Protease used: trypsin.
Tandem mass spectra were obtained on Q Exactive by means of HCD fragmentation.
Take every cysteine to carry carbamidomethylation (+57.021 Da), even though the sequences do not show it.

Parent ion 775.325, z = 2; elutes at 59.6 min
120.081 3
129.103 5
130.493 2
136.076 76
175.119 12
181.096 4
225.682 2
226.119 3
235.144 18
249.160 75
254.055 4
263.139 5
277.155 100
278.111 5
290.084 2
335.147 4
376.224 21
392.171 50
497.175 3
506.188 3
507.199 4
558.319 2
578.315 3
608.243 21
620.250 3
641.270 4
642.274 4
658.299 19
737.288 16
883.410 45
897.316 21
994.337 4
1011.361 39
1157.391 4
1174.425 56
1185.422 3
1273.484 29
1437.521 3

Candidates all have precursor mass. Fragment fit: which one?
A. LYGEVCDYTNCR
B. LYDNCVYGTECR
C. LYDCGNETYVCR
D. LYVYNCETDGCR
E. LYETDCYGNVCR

LYVYNCETDGCR, option D. How many b and y ions match? 4 for A, 4 for B, 4 for C, 13 for D and 4 for E.

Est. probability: 0.99
Marked peaks: 277.155 is b2 | 136.076 is immonium Y | 249.160 is a2 | 1174.425 is y9 | 392.171 is y3 | 1011.361 is y8 | 1273.484 is y10 | 608.243 is y5 | 376.224 is b3 | 897.316 is y7 | 235.144 is internal-YV-CO | 737.288 is y6 | 175.119 is y1 | 263.139 is internal-YV | 278.111 is internal-YN | 507.199 is y4 | 335.147 is y2 | 1157.391 is y9-NH3 | 994.337 is y8-NH3 | 506.188 is y8++ | 497.175 is y8-H2O++